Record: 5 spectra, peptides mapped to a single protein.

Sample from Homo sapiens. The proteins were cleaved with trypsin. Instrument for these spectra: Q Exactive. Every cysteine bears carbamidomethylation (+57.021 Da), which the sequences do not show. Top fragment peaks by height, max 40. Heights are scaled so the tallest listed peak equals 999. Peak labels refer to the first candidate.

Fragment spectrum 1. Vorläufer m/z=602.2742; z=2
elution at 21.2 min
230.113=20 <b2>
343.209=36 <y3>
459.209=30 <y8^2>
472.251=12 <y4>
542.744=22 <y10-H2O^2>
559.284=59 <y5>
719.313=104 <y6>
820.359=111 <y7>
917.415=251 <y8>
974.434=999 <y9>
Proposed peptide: TQGPTCSEPAR (0.99)

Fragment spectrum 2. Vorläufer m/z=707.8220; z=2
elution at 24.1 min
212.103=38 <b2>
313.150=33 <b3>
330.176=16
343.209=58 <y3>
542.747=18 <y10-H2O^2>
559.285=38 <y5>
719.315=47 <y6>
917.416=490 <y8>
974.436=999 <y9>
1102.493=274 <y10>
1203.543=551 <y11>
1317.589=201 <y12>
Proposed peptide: PNTQGPTCSEPAR (0.99)

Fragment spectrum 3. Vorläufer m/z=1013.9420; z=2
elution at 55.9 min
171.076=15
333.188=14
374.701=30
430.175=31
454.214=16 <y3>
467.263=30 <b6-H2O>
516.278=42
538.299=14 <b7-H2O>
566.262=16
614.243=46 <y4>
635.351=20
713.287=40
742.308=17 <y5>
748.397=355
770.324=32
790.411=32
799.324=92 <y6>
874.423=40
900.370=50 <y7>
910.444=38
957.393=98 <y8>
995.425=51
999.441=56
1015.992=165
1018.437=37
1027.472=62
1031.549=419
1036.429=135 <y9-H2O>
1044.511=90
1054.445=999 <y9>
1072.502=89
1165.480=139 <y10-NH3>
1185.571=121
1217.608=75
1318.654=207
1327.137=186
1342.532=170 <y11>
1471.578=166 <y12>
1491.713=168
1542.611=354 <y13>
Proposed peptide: GTLGGVAECQPGTGQCFCK (0.99)

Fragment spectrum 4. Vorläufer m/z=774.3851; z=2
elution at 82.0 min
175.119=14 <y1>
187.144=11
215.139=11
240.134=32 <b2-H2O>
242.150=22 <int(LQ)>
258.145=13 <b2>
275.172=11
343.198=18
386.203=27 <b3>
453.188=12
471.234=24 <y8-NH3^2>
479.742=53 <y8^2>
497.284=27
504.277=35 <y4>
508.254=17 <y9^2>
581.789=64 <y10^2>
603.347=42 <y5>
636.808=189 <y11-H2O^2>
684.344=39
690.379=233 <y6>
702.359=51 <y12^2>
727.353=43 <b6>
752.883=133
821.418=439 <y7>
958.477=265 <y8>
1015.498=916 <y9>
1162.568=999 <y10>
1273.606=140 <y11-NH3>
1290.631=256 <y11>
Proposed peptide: [+43.0058]-TLQFGHMSVTVER (0.85)

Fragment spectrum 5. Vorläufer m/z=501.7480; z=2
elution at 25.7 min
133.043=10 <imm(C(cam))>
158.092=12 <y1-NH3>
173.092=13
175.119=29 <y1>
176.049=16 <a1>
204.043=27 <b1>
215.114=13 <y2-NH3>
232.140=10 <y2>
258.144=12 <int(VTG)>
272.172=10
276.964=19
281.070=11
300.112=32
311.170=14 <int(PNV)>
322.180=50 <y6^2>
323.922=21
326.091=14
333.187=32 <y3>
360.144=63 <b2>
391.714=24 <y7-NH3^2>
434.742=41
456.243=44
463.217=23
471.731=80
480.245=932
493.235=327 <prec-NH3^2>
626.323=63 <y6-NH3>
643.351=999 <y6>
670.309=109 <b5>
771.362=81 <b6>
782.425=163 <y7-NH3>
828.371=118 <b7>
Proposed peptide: [+43.0058]-CRPNVTGR (0.90)

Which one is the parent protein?
Laminin subunit alpha-5 (LAMA5, O15230).